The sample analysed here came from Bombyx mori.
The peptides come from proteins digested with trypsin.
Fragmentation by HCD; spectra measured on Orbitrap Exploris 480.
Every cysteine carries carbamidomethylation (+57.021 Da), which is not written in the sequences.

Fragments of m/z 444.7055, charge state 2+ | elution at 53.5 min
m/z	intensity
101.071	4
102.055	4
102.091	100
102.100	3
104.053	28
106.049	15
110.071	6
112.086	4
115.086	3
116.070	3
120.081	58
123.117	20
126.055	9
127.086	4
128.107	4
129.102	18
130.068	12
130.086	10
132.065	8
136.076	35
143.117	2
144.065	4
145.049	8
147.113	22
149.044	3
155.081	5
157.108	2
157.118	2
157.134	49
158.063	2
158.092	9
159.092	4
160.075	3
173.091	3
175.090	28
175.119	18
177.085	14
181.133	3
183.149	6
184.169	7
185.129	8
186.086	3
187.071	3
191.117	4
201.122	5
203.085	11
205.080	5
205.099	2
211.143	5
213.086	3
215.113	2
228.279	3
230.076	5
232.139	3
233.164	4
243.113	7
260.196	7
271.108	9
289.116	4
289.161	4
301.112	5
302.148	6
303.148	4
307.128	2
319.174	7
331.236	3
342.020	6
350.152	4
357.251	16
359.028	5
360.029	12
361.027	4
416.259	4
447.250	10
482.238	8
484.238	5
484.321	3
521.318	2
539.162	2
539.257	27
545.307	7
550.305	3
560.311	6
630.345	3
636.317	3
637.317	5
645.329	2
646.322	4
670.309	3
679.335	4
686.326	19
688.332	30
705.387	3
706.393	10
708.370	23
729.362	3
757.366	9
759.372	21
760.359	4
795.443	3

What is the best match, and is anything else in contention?
MAFGYSGR - confident, 99%

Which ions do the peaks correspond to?
175.12 y1, 232.14 y2, 319.17 y3, 482.24 y4, 539.26 y5, 686.33 y6, 757.37 y7, 203.09 b2, 350.15 b3, 157.11 y1-H2O, 158.09 y1-NH3, 215.11 y2-NH3, 302.15 y3-NH3, 175.09 a2, 104.05 imm(M), 112.09 imm(R-NH3), 120.08 imm(F), 136.08 imm(Y)

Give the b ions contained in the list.
b2 and b3.

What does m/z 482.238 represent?
Ion y4 is the peak at m/z 482.238: the last 4 residues (YSGR), charge 1+.